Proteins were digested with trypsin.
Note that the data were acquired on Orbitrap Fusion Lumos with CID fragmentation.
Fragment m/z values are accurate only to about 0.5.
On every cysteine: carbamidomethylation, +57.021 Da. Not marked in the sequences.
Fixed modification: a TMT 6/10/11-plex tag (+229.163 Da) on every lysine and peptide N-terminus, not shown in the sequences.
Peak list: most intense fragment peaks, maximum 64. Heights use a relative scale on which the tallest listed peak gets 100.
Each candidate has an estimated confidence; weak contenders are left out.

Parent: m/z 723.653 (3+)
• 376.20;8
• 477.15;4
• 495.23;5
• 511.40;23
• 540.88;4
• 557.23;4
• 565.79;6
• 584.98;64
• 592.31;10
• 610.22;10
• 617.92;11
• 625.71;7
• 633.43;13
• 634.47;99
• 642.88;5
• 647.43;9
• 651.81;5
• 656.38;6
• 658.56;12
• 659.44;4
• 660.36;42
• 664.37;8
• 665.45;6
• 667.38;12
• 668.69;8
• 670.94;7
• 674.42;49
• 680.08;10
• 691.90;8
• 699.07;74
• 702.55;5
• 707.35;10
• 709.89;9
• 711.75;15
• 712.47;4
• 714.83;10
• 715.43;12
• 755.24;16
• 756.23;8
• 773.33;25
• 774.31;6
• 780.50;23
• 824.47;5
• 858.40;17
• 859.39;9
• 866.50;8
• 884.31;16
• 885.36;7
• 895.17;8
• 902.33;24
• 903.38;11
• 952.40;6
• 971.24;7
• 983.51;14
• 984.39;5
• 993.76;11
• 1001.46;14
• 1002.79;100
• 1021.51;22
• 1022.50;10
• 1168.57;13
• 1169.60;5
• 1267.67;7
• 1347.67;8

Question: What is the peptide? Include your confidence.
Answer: TPEDGEYFVEYDGGNTF [very strong, 99%]

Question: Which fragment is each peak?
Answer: 495.23: y5; 610.22: y6; 773.33: y7; 902.33: y8; 1001.46: y9; 557.23: b3; 858.40: b6; 1021.51: b7; 511.40: b7²⁺; 1168.57: b8; 584.98: b8²⁺; 1267.67: b9; 634.47: b9²⁺; 699.07: b10²⁺; 780.50: b11²⁺; 866.50: b13²⁺; 1002.79: b16²⁺; 477.15: y5-H2O; 592.31: y6-H2O; 755.24: y7-H2O; 565.79: y10-H2O²⁺; 756.23: y7-H2O M+1; 774.31: y7 M+1; 859.39: b6 M+1; 903.38: y8 M+1; 1022.50: b7 M+1; 1169.60: b8 M+1

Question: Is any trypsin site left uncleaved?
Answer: No.